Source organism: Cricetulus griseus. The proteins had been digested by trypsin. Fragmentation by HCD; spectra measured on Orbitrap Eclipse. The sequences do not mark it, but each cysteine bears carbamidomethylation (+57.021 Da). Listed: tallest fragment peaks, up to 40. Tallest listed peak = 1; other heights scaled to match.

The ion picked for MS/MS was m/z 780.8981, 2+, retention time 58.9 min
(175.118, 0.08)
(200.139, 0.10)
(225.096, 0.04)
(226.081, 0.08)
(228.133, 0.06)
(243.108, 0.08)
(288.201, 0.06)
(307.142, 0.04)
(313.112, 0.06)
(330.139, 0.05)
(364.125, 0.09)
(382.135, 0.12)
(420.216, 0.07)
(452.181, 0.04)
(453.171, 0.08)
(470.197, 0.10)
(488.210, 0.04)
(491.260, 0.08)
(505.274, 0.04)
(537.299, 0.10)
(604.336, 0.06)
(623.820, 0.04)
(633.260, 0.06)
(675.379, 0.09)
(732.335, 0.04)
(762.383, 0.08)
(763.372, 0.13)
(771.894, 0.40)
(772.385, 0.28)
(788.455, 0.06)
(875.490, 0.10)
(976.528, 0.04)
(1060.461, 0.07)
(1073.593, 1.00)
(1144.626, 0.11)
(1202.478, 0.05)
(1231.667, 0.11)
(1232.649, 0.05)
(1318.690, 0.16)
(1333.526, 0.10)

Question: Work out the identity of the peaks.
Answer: y1+ 175.118; y4+ 420.216; y5+ 491.260; y6+ 604.336; y7+ 675.379; y8+ 788.455; y9+ 875.490; y10+ 976.528; y11+ 1073.593; y11++ 537.299; y12+ 1144.626; y13+ 1231.667; y14+ 1318.690; b2+ 243.108; b3+ 330.139; b5+ 488.210; b2-H2O+ 225.096; b2-NH3+ 226.081; b3-NH3+ 313.112; b5-H2O+ 470.197; p-H2O++ 771.894; p-NH3++ 772.385

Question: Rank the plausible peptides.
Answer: {"QNSSAPTSLALASASR": "99%"}

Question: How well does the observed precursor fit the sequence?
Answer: Calculated m/z: 780.9025; error: -5.6 ppm.

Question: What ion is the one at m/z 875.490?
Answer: m/z 875.490 is identified as y9+, representing the last 9 residues (SLALASASR), charge 1+.

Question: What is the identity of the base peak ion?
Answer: You are looking at y11+ at m/z 1073.593, which corresponds to the last 11 residues (PTSLALASASR), charge 1+.